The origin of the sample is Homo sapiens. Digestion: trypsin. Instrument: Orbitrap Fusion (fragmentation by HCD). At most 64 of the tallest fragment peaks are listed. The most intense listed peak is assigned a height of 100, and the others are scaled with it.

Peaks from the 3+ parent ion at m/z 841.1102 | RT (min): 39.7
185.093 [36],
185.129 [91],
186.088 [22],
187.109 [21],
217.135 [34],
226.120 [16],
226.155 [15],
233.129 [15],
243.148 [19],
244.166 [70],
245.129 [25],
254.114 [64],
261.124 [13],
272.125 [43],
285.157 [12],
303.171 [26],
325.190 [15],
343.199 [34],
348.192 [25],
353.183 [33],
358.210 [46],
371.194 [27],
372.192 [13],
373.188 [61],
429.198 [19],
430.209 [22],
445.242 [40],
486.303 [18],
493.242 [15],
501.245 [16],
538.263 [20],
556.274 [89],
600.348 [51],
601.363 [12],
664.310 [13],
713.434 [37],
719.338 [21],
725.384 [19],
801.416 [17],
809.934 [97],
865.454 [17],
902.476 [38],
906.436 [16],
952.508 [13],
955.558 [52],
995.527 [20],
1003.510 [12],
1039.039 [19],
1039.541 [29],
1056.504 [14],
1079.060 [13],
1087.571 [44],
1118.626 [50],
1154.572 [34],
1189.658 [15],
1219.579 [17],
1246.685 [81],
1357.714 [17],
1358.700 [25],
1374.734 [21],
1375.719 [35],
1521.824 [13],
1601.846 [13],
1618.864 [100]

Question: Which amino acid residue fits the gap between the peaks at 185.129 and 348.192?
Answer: The two peaks differ by 163.063; this matches tyrosine (Y), residue mass 163.063.

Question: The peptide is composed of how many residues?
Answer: It has 23 residues.

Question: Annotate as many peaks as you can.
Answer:
244.166  y2
358.210  y3
486.303  y4
600.348  y5
713.434  y6
955.558  y8
1118.626  y9
1189.658  y10
1246.685  y11
1374.734  y12
1521.824  y13
1618.864  y14
809.934  y14^2
902.476  y16^2
995.527  y18^2
1039.039  y19^2
1087.571  y20^2
725.384  y20^3
185.129  b2
348.192  b3
445.242  b4
226.155  y2-H2O
1357.714  y12-NH3
1601.846  y14-NH3
801.416  y14-NH3^2
865.454  y15-NH3^2
1079.060  y20-NH3^2
185.093  PS internal
186.088  GQ internal
187.109  SV internal
217.135  PF-CO internal
226.120  QP internal
233.129  YP-CO internal
243.148  NK internal
245.129  PF internal
254.114  PSS-H2O internal
261.124  YP internal
272.125  PSS internal
285.157  VGQ internal
371.194  PSSV internal
372.192  SVGQ internal
373.188  QPF internal
430.209  GQPF internal
501.245  QPFQ internal
556.274  PSSVGQ internal
664.310  PFQGAY internal
1039.541  y19^2 iso1

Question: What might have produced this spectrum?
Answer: ALYPSSVGQPFQGAYLEINKNPK [almost certain, 99%]